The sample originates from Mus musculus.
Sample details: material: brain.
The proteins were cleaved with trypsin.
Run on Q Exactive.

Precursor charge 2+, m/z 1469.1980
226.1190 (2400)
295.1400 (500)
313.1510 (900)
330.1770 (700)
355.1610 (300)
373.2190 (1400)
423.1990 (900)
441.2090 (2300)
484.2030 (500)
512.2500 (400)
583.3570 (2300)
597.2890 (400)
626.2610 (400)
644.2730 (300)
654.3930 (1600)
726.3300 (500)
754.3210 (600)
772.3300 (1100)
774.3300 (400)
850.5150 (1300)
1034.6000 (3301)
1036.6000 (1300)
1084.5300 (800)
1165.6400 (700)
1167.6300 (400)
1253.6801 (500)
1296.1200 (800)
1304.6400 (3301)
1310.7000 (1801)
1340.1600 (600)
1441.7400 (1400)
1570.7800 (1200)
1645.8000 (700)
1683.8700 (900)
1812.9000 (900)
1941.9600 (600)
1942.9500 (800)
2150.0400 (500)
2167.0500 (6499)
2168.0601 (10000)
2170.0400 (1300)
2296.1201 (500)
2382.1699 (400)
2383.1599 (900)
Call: EMAPQSQPQEELEMGSMPSPVAPLPTR
Probability: 0.90
Could also be: n/a
Molecular formula: C124H201N33O43S3 | Theoretical neutral mass: 2936.3718 Da | Precursor error: +3.3 ppm | Matched intensity: 31% | Bond coverage: 8 of 26 | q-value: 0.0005 | Source protein: Potassium voltage-gated channel subfamily B member 1 (Kcnb1, Q03717) | Species: Mus musculus | Order taken from the database: E1-S6, P8-S16, P18-S19, P20-V21, P23-L24, P25-R27
Matched peaks: [(373.2190, "y3"), (583.3570, "y5"), (654.3930, "y6"), (850.5150, "y8"), (1034.6000, "y10"), (1165.6400, "y11"), (644.2730, "b6"), (772.3300, "b7"), (626.2610, "b6-H2O"), (754.3210, "b7-H2O"), (295.1400, "internal PQS-H2O"), (313.1510, "internal PQS"), (355.1610, "internal PQE"), (441.2090, "internal PQSQ"), (484.2030, "internal PQEE"), (597.2890, "internal PQEEL"), (726.3300, "internal PQEELE")]